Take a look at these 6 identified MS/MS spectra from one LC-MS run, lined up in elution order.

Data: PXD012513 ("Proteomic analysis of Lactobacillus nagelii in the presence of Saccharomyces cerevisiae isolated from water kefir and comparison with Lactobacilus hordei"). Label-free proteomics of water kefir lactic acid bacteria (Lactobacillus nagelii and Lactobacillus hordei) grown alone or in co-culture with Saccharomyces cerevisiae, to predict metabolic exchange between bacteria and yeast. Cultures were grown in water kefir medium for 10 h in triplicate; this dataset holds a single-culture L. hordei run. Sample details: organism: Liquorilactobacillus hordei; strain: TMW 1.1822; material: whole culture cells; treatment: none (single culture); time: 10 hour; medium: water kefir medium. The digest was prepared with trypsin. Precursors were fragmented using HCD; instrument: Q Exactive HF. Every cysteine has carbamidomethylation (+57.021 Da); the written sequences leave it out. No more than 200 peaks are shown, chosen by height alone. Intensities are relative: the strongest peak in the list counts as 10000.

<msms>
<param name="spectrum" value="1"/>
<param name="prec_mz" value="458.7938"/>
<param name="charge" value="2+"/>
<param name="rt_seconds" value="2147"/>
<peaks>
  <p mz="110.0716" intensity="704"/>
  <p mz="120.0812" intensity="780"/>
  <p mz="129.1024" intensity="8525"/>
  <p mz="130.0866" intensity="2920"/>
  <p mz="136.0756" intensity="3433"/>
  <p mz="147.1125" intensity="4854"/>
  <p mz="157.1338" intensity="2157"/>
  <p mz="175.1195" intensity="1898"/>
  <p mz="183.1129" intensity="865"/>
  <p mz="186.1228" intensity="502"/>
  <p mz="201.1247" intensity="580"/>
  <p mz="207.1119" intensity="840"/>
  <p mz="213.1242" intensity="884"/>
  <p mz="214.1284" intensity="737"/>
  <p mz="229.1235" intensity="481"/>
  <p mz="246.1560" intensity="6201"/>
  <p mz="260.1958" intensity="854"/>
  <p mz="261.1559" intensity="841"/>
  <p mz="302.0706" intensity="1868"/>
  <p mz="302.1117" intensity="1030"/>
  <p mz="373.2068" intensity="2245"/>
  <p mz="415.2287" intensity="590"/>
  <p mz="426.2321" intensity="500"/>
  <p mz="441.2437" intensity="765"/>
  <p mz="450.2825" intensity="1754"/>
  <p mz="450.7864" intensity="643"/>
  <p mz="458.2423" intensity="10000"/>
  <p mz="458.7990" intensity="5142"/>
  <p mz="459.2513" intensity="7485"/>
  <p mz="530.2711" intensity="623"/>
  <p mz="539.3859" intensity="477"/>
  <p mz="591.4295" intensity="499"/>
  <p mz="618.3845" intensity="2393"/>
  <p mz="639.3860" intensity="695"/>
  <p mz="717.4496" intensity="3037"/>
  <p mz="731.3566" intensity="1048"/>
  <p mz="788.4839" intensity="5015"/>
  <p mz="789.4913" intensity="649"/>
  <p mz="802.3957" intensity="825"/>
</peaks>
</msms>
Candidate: KAVSTLGIK
Estimated confidence: highly likely
Could also be: none
Modified residues: none | Error: -2.5 ppm | Observed mass: 915.573 Da | Stretches of unproven order: S4-G7
Fragment annotation:
m/z 147.1125: y1
m/z 260.1958: y2
m/z 618.3845: y6
m/z 717.4496: y7
m/z 788.4839: y8
m/z 129.1024: y1-H2O
m/z 130.0866: y1-NH3
m/z 183.1129: b2-NH3
m/z 639.3860: b7-H2O
m/z 450.2825: p-NH3²⁺
m/z 450.7864: p-NH3²⁺ isotope
m/z 789.4913: y8 isotope

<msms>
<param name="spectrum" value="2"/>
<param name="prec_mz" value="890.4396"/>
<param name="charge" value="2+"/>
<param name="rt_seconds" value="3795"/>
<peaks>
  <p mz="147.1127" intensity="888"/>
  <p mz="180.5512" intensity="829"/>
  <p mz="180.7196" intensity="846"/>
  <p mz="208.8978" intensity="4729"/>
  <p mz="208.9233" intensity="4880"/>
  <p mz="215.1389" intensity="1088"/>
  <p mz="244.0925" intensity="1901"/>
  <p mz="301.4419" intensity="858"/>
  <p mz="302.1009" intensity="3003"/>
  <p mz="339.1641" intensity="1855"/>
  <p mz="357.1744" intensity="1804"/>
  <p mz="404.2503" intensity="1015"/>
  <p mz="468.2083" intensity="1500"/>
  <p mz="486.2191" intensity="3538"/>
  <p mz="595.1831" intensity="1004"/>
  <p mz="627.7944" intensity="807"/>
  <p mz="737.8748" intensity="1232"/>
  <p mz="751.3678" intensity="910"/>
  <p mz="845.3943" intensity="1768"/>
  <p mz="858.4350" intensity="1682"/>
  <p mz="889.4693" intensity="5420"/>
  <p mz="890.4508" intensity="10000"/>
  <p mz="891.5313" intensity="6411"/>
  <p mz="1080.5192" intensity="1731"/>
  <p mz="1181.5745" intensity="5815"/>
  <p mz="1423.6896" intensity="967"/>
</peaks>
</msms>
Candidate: EINELTTAEM[Oxidation]LDKEK
Estimated confidence: highly likely
Could also be: none
Modified residues: oxidation on M10 | Error: +2.2 ppm | Observed mass: 1778.865 Da | Stretches of unproven order: E1-N3, T7-D12, K13-E14
Fragment annotation:
m/z 147.1127: y1
m/z 404.2503: y3
m/z 1080.5192: y9
m/z 1181.5745: y10
m/z 1423.6896: y12
m/z 357.1744: b3
m/z 486.2191: b4
m/z 339.1641: b3-H2O
m/z 468.2083: b4-H2O
m/z 215.1389: a2
m/z 858.4350: p-CH4SO²⁺
m/z 244.0925: internal-NE

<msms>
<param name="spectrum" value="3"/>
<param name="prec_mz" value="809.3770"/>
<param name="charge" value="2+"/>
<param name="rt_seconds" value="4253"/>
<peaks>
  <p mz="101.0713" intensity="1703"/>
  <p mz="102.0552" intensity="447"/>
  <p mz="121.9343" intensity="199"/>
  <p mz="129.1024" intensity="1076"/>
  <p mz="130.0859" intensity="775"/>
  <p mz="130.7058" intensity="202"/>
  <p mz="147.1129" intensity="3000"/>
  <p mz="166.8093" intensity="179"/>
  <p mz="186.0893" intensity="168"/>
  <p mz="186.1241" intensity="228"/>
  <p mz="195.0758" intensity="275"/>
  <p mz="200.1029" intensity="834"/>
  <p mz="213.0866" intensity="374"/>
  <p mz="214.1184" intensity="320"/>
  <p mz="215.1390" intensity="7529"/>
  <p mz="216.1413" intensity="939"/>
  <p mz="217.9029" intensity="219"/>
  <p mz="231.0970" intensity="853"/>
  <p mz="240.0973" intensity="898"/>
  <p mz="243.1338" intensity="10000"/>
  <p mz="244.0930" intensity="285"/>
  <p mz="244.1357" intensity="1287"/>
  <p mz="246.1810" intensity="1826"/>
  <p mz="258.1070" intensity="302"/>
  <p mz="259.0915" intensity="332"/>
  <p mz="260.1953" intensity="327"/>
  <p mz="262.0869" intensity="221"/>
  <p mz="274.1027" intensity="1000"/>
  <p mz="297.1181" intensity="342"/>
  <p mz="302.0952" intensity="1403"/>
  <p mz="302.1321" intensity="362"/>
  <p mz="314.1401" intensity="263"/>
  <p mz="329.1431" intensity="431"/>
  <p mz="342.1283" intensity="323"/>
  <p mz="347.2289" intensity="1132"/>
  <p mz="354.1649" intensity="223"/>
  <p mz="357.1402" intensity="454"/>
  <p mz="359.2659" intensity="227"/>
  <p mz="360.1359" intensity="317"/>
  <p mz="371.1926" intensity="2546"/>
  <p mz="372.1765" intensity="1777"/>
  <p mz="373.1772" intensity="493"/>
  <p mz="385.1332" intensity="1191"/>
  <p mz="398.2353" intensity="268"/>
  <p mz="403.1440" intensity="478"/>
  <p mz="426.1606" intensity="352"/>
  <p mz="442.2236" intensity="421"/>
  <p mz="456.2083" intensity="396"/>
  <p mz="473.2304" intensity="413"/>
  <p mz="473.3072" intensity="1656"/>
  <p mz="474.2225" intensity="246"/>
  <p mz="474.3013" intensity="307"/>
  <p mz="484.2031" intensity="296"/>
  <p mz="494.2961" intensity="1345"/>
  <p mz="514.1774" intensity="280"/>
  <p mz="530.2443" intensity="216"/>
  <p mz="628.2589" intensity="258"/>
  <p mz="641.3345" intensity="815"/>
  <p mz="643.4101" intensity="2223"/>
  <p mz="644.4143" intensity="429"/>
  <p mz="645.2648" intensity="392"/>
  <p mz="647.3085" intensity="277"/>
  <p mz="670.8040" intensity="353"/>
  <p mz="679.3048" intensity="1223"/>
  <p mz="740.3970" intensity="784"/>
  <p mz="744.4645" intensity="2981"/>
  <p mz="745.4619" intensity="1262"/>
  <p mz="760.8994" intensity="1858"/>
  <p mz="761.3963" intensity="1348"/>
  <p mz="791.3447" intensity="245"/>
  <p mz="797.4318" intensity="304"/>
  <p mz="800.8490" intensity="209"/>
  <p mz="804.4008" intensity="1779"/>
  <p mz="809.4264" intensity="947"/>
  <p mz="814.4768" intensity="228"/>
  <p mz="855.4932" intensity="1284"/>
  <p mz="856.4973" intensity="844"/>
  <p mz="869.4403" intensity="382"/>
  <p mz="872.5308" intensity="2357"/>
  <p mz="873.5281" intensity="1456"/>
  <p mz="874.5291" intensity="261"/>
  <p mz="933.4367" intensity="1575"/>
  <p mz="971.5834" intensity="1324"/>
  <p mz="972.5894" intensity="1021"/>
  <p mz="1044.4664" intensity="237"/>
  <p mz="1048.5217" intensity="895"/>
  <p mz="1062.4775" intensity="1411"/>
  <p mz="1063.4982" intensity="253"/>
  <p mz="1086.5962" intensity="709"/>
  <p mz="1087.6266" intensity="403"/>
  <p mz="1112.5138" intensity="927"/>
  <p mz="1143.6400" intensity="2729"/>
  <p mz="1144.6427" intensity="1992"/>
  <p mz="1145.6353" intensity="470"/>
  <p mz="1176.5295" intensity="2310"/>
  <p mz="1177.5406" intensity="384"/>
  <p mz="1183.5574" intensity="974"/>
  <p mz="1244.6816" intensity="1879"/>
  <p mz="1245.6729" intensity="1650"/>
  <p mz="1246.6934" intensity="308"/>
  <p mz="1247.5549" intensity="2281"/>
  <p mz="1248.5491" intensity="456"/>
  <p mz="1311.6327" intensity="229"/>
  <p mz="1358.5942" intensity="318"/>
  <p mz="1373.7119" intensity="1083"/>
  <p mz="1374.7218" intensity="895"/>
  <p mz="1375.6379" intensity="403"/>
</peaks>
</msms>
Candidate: IEQANEEYM[Oxidation]FSLK
Estimated confidence: almost certain
Could also be: none
Modified residues: oxidation on M9 | Error: +0.1 ppm | Observed mass: 1616.739 Da | Stretches of unproven order: I1-E2
Fragment annotation:
m/z 147.1129: y1
m/z 260.1953: y2
m/z 347.2289: y3
m/z 494.2961: y4
m/z 641.3345: y5
m/z 804.4008: y6
m/z 933.4367: y7
m/z 1062.4775: y8
m/z 1176.5295: y9
m/z 1247.5549: y10
m/z 1375.6379: y11
m/z 243.1338: b2
m/z 371.1926: b3
m/z 442.2236: b4
m/z 129.1024: y1-H2O
m/z 130.0859: y1-NH3
m/z 740.3970: y6-CH4SO
m/z 869.4403: y7-CH4SO
m/z 1044.4664: y8-H2O
m/z 1183.5574: y10-CH4SO
m/z 1358.5942: y11-NH3
m/z 679.3048: y11-H2O²⁺
m/z 354.1649: b3-NH3
m/z 215.1390: a2
m/z 800.8490: p-NH3²⁺
m/z 186.0893: internal-AN
m/z 200.1029: internal-QA
m/z 231.0970: internal-EE-CO
m/z 240.0973: internal-EQ-H2O
m/z 244.0930: internal-NE
m/z 258.1070: internal-EQ
m/z 259.0915: internal-EE
m/z 329.1431: internal-EQA
m/z 101.0713: imm Q
m/z 102.0552: imm E
m/z 216.1413: a2 isotope
m/z 244.1357: b2 isotope
m/z 1177.5406: y9 isotope
m/z 1248.5491: y10 isotope
Likely interfering peptide: LEETGDVQTGINIVK/2 at m/z 808.43, with y2 246.1810, y3 359.2659, b3 372.1765, y4 473.3072, b5 530.2443, y6 643.4101, y7 744.4645, y9 971.5834, y11 1143.6400, y12 1244.6816

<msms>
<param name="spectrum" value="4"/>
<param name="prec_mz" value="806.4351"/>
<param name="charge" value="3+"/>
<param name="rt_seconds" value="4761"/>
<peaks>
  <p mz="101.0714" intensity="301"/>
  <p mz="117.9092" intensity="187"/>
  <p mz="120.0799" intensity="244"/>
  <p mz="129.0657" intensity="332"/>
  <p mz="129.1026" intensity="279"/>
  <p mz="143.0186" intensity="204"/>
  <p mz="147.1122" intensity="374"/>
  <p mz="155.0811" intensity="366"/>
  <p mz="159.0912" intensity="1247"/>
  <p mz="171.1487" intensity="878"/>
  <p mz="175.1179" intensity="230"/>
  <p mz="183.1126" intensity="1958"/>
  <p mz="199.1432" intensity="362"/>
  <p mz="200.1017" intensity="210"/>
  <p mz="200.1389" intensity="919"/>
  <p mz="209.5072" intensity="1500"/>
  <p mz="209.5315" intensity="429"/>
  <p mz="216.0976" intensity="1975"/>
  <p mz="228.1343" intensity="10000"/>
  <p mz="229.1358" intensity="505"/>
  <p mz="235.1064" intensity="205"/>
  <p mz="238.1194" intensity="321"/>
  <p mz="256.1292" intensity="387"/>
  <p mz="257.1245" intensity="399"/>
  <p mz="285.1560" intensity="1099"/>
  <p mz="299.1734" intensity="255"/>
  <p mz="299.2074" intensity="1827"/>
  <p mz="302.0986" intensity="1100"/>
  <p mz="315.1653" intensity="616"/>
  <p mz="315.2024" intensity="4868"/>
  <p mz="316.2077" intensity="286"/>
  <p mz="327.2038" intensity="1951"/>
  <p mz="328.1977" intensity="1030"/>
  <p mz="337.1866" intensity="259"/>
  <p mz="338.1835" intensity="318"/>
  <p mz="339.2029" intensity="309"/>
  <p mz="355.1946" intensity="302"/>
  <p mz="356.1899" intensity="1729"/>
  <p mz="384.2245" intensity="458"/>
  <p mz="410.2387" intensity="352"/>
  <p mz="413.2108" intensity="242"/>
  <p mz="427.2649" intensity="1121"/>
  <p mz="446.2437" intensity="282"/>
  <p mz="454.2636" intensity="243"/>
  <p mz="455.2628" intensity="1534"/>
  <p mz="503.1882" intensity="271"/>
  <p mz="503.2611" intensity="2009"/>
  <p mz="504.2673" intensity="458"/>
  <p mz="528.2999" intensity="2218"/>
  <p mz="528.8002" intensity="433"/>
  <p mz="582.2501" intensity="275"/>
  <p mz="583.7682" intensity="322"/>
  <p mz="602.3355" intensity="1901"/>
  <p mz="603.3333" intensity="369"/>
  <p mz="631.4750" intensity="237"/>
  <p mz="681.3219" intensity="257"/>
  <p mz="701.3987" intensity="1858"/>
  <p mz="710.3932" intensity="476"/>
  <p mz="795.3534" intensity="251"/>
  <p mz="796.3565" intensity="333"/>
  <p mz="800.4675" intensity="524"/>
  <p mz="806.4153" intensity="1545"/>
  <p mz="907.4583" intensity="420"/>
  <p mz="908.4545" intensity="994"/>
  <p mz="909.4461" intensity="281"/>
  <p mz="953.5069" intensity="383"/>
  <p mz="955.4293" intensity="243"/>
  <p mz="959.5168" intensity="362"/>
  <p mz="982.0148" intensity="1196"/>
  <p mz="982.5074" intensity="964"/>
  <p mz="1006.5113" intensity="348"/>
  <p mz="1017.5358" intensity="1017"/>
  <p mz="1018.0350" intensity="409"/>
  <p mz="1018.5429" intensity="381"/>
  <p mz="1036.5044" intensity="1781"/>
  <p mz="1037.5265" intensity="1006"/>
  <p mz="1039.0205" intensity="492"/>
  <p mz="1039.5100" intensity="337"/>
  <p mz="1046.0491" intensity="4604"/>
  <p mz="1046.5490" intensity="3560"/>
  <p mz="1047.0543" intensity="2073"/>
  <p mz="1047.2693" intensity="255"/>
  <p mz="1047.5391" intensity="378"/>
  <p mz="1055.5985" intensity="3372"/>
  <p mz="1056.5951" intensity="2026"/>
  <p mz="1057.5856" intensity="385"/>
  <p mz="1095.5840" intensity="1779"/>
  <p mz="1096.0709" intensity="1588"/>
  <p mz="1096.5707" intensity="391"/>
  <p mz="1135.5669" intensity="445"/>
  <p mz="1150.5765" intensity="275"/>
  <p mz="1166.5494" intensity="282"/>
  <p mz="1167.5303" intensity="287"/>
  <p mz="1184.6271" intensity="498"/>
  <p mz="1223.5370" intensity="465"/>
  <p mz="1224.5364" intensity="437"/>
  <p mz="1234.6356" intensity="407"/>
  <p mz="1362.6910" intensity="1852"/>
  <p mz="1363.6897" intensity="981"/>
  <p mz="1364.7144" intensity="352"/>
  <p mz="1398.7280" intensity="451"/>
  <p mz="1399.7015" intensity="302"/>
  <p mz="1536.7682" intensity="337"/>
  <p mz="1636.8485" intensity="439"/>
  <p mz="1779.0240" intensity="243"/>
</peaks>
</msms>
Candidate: GAVVGAGAVVTHDVEPGTVVVGMPAK
Estimated confidence: almost certain
Could also be: none
Modified residues: none | Error: +2.1 ppm | Observed mass: 2416.283 Da | Stretches of unproven order: G1-A2, A8-V10, T11-H12, D13-V14, P16-T18, P24-A25
Fragment annotation:
m/z 147.1122: y1
m/z 315.2024: y3
m/z 446.2437: y4
m/z 503.2611: y5
m/z 602.3355: y6
m/z 701.3987: y7
m/z 800.4675: y8
m/z 1055.5985: y11
m/z 528.2999: y11²⁺
m/z 1184.6271: y12
m/z 1398.7280: y14
m/z 1636.8485: y16
m/z 953.5069: y19²⁺
m/z 982.0148: y20²⁺
m/z 1017.5358: y21²⁺
m/z 1046.0491: y22²⁺
m/z 1095.5840: y23²⁺
m/z 129.0657: b2
m/z 228.1343: b3
m/z 327.2038: b4
m/z 384.2245: b5
m/z 455.2628: b6
m/z 1362.6910: b15
m/z 129.1026: y1-H2O
m/z 1037.5265: y22-NH3²⁺
m/z 101.0714: a2
m/z 200.1389: a3
m/z 299.2074: a4
m/z 427.2649: a6
m/z 155.0811: internal-PG
m/z 171.1487: internal-VV-CO
m/z 199.1432: internal-VV
m/z 200.1017: internal-AGA
m/z 238.1194: internal-PGT-H2O
m/z 256.1292: internal-PGT
m/z 257.1245: internal-GAGA
m/z 285.1560: internal-VGAG
m/z 299.1734: internal-AGAV
m/z 338.1835: internal-VTH
m/z 355.1946: internal-PGTV
m/z 454.2636: internal-PGTVV
m/z 229.1358: b3 isotope
m/z 316.2077: y3 isotope
m/z 504.2673: y5 isotope
m/z 528.8002: y11²⁺ isotope
m/z 603.3333: y6 isotope
m/z 1018.0350: y21²⁺ isotope
m/z 1018.5429: y21²⁺ 2nd isotope
m/z 1046.5490: y22²⁺ isotope
m/z 1047.0543: y22²⁺ 2nd isotope
m/z 1056.5951: y11 isotope
m/z 1363.6897: b15 isotope

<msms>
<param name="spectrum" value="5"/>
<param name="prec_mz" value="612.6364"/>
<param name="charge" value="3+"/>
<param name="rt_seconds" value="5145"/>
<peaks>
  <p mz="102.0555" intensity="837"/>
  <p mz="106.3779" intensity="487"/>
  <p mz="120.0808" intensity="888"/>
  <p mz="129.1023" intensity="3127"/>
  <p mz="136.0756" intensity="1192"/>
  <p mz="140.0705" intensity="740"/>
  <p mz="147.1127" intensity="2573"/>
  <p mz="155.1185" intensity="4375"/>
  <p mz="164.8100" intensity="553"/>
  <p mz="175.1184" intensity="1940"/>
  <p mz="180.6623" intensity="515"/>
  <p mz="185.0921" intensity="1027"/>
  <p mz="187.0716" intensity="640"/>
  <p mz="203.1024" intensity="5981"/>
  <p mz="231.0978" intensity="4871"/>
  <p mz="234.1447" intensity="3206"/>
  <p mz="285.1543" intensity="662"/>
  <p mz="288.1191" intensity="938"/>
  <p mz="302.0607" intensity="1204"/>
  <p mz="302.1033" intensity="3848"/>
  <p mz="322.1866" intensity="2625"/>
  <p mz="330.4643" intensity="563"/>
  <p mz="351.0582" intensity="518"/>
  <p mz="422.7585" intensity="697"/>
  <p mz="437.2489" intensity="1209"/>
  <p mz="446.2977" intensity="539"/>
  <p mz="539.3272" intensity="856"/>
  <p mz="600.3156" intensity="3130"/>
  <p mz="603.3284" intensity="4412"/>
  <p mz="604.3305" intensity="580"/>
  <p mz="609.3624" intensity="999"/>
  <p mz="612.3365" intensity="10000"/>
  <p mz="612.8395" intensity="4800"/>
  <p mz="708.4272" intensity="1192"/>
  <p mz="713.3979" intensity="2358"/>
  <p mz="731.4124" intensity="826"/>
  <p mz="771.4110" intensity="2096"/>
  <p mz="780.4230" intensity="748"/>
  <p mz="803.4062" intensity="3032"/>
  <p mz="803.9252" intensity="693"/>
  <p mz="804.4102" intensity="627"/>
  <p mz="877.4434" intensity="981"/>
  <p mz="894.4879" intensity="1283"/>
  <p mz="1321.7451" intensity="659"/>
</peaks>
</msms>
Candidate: TEGSM[Oxidation]DAGNLLKPM[Oxidation]LAR
Estimated confidence: highly likely
Could also be: none
Modified residues: oxidation on M5 and oxidation on M14 | Error: -2.4 ppm | Observed mass: 1834.887 Da | Stretches of unproven order: T1-E2, S4-L10, P13-A16
Fragment annotation:
m/z 175.1184: y1
m/z 603.3284: y5
m/z 731.4124: y6
m/z 422.7585: y7²⁺
m/z 803.4062: y15²⁺
m/z 231.0978: b2
m/z 288.1191: b3
m/z 539.3272: y5-CH4SO
m/z 771.4110: y15-CH4SO²⁺
m/z 203.1024: a2
m/z 285.1543: internal-GNL
m/z 102.0555: imm E
m/z 604.3305: y5 isotope

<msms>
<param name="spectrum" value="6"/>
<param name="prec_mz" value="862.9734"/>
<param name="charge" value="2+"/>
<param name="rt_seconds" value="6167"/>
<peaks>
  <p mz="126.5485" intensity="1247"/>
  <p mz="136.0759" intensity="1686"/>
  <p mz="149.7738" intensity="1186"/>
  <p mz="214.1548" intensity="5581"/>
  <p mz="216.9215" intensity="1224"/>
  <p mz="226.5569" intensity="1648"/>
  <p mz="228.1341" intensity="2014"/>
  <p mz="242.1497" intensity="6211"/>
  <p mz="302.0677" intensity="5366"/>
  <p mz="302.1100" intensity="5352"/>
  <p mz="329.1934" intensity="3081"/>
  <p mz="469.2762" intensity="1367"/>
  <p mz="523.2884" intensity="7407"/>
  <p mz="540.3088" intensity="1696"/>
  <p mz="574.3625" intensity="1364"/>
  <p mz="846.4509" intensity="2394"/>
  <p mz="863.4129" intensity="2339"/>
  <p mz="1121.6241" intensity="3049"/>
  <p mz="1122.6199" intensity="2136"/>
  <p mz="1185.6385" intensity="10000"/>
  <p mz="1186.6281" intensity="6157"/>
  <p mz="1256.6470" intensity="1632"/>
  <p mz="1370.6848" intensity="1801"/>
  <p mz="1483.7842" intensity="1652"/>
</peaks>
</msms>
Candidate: QILNAPELSGLLM[Oxidation]PGR
Estimated confidence: highly likely
Could also be: none
Modified residues: oxidation on M13 | Error: +1.8 ppm | Observed mass: 1723.932 Da | Stretches of unproven order: Q1-I2, P6-L8, S9-M13, P14-R16
Fragment annotation:
m/z 329.1934: y3
m/z 846.4509: y8
m/z 1185.6385: y11
m/z 1256.6470: y12
m/z 1370.6848: y13
m/z 1483.7842: y14
m/z 242.1497: b2
m/z 469.2762: b4
m/z 540.3088: b5
m/z 1121.6241: y11-CH4SO
m/z 523.2884: b5-NH3
m/z 214.1548: a2
m/z 228.1341: internal-LN
m/z 1122.6199: y11-CH4SO isotope